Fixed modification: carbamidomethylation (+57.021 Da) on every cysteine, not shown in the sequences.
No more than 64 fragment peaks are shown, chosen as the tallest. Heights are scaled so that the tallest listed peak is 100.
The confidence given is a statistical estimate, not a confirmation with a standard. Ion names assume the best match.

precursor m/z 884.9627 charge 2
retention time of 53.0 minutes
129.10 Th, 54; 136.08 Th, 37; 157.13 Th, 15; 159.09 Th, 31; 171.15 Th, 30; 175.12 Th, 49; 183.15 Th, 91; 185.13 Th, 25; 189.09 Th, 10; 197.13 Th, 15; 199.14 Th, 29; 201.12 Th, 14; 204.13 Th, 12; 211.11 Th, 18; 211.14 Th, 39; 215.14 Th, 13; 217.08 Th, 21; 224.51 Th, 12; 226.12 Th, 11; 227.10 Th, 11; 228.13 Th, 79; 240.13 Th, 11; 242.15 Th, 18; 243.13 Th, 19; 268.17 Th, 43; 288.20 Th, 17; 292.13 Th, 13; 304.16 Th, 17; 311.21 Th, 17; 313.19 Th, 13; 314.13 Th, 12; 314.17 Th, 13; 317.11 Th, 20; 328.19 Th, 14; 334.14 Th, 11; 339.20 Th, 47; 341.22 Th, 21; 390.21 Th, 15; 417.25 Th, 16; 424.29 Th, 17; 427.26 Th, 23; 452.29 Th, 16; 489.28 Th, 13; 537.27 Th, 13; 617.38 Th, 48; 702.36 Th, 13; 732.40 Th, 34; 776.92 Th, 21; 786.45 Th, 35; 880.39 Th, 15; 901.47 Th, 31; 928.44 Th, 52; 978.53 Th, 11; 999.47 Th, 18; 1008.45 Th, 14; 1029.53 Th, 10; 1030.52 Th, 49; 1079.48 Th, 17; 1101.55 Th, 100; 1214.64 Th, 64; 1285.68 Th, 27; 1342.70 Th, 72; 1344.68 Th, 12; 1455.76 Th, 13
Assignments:
m/z 175.12: y1
m/z 304.16: y2
m/z 417.25: y3
m/z 786.45: y6
m/z 901.47: y7
m/z 1030.52: y8
m/z 1101.55: y9
m/z 1214.64: y10
m/z 1285.68: y11
m/z 1342.70: y12
m/z 776.92: y14(2+)
m/z 217.08: b2
m/z 314.13: b3
m/z 537.27: b6-18
m/z 189.09: a2
m/z 242.15: int(LGA)
m/z 268.17: int(PLG)
m/z 313.19: int(GALA)
m/z 314.17: int(LAE)
m/z 339.20: int(PLGA)
Sequences that fit:
#1 SEPLGALAEDQQLLER, high, 99%
PTMs: none
Calculated monoisotopic mass: 1767.9003 Da
Precursor error: +6.0 ppm
Bonds covered: 12 of 15
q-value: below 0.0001
Precursor neutral mass: 1767.911 Da
Stretches of unproven order: S1-E2, Q11-L13

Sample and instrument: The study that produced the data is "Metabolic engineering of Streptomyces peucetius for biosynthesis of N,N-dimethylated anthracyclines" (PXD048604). Biological source: Streptomyces peucetius subsp. caesius. Digestion was done with trypsin. Fragment spectra were generated by HCD and measured on Q Exactive HF.